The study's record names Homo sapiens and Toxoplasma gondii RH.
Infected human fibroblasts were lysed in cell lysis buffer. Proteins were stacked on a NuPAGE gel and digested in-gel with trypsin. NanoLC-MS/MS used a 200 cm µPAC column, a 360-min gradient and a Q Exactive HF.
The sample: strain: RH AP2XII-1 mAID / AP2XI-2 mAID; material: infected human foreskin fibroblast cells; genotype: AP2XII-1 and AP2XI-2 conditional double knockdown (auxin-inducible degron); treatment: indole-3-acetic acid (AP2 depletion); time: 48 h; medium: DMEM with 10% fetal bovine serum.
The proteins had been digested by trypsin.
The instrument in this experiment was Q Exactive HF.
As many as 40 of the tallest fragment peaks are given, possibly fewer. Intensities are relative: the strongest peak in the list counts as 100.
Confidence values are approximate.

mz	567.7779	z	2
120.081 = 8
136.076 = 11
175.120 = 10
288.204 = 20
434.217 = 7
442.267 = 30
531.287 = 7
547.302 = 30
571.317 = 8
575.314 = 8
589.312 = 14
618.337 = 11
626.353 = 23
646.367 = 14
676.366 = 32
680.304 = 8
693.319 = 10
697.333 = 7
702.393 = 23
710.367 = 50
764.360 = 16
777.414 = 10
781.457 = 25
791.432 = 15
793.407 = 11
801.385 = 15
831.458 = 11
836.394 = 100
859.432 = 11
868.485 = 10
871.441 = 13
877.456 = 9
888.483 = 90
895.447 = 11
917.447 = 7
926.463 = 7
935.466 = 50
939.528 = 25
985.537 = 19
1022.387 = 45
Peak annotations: 120.081 imm. F, 136.076 imm. Y, 764.360 y6, 859.432 y7-H2O, 877.456 y7
Candidate sequences: {"QELGYSYFK": "good"}
Modified residues: none; Monoisotopic mass: 1133.5393 Da; Precursor error: +1.7 ppm; Intensity explained: 7%; Cleavages seen: 2 of 8; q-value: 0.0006; Source protein: DNA replication licensing factor, putative (BN1205_037560, A0A0F7VB69); Location: 327-335; Species: Toxoplasma gondii; Residues whose order the peaks leave open: Q1-E2, G4-K9